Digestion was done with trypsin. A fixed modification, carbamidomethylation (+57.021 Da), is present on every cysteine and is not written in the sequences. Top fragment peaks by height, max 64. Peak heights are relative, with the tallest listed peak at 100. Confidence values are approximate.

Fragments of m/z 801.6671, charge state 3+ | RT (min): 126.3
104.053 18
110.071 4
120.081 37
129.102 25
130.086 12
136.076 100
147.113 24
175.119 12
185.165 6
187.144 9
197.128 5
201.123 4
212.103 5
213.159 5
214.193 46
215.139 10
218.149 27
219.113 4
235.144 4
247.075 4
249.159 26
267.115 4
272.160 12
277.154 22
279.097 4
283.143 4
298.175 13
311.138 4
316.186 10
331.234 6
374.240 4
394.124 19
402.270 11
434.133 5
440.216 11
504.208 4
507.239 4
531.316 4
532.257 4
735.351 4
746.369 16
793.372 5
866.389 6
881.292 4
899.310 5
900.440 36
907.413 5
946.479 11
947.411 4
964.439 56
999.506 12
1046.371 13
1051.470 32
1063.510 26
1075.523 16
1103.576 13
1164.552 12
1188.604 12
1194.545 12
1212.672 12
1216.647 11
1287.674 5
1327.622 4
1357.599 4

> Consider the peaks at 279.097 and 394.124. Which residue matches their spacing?
The interval measures 115.027 and matches aspartate (D), residue mass 115.027.

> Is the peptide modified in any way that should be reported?
Yes: oxidation on M4 and oxidation on M15.

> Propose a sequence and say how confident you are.
1) YDDM(+15.99)SEAAFYMVGNM(+15.99)DEAIAK (secure, 99%)

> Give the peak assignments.
imm M 104.053
imm F 120.081
y1-H2O 129.102
y1-NH3 130.086
imm Y 136.076
y1 147.113
y2-NH3 201.123
y2 218.149
int(AF) 219.113
b2 279.097
int(FY-CO) 283.143
int(FY) 311.138
y3 331.234
b3 394.124
y4 402.270
int(GNM(+15.99)D) 434.133
y5 531.316
y10²⁺ 532.257
y7 793.372
b8-H2O 881.292
b8 899.310
y9-CH4SO 900.440
y8 907.413
y9-NH3 947.411
y9 964.439
y10-CH4SO 999.506
b9 1046.371
y10 1063.510
y11 1194.545
y12 1357.599